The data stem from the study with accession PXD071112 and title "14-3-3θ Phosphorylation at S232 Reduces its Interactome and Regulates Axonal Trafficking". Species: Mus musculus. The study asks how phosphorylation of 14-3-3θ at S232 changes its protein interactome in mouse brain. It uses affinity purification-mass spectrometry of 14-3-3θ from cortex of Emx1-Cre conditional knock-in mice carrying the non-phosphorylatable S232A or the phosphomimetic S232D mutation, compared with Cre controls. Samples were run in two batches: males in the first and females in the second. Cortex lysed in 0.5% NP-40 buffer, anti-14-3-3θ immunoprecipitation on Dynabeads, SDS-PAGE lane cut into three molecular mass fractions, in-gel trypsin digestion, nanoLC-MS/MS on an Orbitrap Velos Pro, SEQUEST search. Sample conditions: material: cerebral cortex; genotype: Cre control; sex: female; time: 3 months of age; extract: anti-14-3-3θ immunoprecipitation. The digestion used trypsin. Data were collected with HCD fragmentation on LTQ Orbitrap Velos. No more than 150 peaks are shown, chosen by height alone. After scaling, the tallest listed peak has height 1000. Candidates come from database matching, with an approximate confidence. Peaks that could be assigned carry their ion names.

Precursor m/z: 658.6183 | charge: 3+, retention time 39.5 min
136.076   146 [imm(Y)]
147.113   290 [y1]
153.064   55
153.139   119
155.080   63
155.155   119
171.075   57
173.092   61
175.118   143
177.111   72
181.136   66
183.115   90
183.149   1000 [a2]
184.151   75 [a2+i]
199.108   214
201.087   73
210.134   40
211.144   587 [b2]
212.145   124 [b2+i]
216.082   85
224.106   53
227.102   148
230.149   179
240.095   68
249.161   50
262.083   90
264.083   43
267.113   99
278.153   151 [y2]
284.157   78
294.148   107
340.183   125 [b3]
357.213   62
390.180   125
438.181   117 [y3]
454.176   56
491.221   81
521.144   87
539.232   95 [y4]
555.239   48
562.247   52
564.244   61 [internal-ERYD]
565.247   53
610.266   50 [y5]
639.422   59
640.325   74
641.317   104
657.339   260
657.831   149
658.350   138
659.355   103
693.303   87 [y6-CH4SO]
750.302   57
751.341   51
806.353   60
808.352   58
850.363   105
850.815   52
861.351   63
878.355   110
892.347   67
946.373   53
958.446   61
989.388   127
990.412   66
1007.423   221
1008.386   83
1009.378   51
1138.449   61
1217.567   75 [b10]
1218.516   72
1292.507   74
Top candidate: [Delta:H(2)C(2)]-LAEQAERYDDM[Oxidation]ATC[Carbamidomethyl]MK
Probability correct: 0.85
Also possible: anything else, 0.15
Modifications: an acetaldehyde adduct on the N-terminus, oxidation on M11 and carbamidomethylation on C14; Theoretical neutral mass: 1972.8329 Da; Share of listed intensity explained: 37%; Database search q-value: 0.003; From protein: 14-3-3 protein theta (Ywhaq, P68254); Species: Mus musculus; Order taken from the database: L1-A2, Q4-D10